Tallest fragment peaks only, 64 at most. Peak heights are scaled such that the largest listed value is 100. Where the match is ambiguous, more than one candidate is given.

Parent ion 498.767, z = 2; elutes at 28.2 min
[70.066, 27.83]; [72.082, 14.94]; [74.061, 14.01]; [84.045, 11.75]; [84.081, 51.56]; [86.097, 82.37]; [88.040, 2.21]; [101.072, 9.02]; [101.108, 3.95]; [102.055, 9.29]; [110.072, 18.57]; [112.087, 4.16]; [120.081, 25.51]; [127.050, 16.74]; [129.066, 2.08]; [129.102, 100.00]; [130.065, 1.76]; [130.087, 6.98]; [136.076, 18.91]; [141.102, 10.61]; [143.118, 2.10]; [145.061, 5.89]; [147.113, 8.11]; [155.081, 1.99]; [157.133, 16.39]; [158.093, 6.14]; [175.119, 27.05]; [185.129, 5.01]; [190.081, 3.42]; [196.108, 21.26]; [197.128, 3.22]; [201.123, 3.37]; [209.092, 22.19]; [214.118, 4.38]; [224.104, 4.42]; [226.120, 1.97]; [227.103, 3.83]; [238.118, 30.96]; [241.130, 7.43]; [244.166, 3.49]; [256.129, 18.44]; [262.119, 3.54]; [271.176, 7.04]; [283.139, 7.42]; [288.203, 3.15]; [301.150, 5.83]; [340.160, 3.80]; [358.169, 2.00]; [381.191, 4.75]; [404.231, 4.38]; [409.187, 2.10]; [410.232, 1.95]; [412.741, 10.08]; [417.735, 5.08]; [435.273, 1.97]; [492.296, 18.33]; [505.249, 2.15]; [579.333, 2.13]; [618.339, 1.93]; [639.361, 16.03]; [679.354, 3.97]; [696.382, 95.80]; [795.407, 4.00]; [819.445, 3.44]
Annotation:
m/z 175.119: y1
m/z 288.203: y2
m/z 435.273: y3
m/z 492.296: y4
m/z 639.361: y5
m/z 696.382: y6
m/z 412.741: y7^2
m/z 301.150: b2
m/z 358.169: b3
m/z 158.093: y1-NH3
m/z 271.176: y2-NH3
m/z 679.354: y6-NH3
m/z 404.231: y7-NH3^2
m/z 283.139: b2-H2O
m/z 340.160: b3-H2O
m/z 145.061: a1
m/z 262.119: int GFG
m/z 409.187: int GFGF
m/z 84.081: immonium K-NH3
m/z 86.097: immonium L/I
m/z 88.040: immonium D
m/z 101.108: immonium K
m/z 112.087: immonium R-NH3
m/z 120.081: immonium F
Ranking:
1. [Carbamidomethyl]-DKGFGFIR - moderate, 70%
2. D[Carbamidomethyl]KGFGFIR - very weak, 15%
Protein: Non-POU domain-containing octamer-binding protein (NONO, Q15233) | Organism: Homo sapiens | Precursor neutral mass: 995.519 Da

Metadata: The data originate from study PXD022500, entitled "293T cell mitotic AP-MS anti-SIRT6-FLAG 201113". Taxonomy: Homo sapiens. Sample conditions: strain: HEK293T; material: cells; treatment: paclitaxel (mitotic arrest); time: mitosis; medium: DMEM with 10% fetal bovine serum; extract: anti-FLAG immunoprecipitation, in-gel digest. Proteins were subjected to digestion with trypsin. These are HCD spectra acquired on Q Exactive HF.